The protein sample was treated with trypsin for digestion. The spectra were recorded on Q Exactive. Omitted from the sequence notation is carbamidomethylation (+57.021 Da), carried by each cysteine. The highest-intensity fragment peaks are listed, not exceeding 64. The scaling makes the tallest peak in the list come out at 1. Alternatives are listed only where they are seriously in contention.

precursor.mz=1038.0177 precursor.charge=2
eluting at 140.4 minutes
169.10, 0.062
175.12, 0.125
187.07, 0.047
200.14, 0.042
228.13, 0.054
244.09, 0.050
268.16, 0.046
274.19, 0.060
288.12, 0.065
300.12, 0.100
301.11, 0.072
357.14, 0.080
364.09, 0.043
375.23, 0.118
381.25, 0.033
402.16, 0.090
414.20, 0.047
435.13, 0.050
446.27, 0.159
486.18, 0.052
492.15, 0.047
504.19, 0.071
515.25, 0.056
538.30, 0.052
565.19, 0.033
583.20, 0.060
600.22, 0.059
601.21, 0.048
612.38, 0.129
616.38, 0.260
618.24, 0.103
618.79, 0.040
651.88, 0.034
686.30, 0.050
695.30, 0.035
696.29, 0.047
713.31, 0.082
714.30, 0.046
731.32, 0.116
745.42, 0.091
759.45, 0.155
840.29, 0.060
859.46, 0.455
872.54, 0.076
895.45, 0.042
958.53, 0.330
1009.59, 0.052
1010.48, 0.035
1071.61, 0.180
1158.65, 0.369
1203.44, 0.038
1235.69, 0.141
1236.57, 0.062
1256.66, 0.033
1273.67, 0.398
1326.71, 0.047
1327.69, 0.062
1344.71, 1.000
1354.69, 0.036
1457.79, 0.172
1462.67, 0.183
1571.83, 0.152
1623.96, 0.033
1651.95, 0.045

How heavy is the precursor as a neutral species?
The value is 2074.021 Da, the product of (m/z − 1.00728) and 2.

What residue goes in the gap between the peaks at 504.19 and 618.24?
The difference is 114.05, which corresponds to asparagine (N), residue mass 114.04.

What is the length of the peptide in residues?
It contains 20 residues.

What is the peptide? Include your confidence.
#1 DTTGENIADSLVNEGLATVR (prob. 99%)

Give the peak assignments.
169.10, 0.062 [n/a]
175.12, 0.125 [y1]
187.07, 0.047 [GE internal]
200.14, 0.042 [NI-CO internal]
228.13, 0.054 [NI internal]
244.09, 0.050 [EN internal]
268.16, 0.046 [n/a]
274.19, 0.060 [y2]
288.12, 0.065 [TGE internal]
300.12, 0.100 [b3-H2O]
301.11, 0.072 [GEN internal]
357.14, 0.080 [b4-H2O]
364.09, 0.043 [n/a]
375.23, 0.118 [y3]
381.25, 0.033 [n/a]
402.16, 0.090 [TGEN internal]
414.20, 0.047 [GENI internal]
435.13, 0.050 [n/a]
446.27, 0.159 [y4]
486.18, 0.052 [b5-H2O]
492.15, 0.047 [n/a]
504.19, 0.071 [b5]
515.25, 0.056 [n/a]
538.30, 0.052 [n/a]
565.19, 0.033 [n/a]
583.20, 0.060 [n/a]
600.22, 0.059 [b6-H2O]
601.21, 0.048 [b6-NH3]
612.38, 0.129 [n/a]
616.38, 0.260 [y6]
618.24, 0.103 [b6]
618.79, 0.040 [n/a]
651.88, 0.034 [n/a]
686.30, 0.050 [n/a]
695.30, 0.035 [n/a]
696.29, 0.047 [n/a]
713.31, 0.082 [b7-H2O]
714.30, 0.046 [n/a]
731.32, 0.116 [b7]
745.42, 0.091 [y7]
759.45, 0.155 [n/a]
840.29, 0.060 [n/a]
859.46, 0.455 [y8]
872.54, 0.076 [n/a]
895.45, 0.042 [n/a]
958.53, 0.330 [y9]
1009.59, 0.052 [n/a]
1010.48, 0.035 [n/a]
1071.61, 0.180 [y10]
1158.65, 0.369 [y11]
1203.44, 0.038 [n/a]
1235.69, 0.141 [n/a]
1236.57, 0.062 [n/a]
1256.66, 0.033 [n/a]
1273.67, 0.398 [y12]
1326.71, 0.047 [y13-H2O]
1327.69, 0.062 [y13-NH3]
1344.71, 1.000 [y13]
1354.69, 0.036 [n/a]
1457.79, 0.172 [y14]
1462.67, 0.183 [n/a]
1571.83, 0.152 [y15]
1623.96, 0.033 [n/a]
1651.95, 0.045 [n/a]

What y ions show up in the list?
y1, y2, y3, y4, y6, y7, y8, y9, y10, y11, y12, y13, y14 and y15.

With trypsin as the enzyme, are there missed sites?
Missed cleavages: none.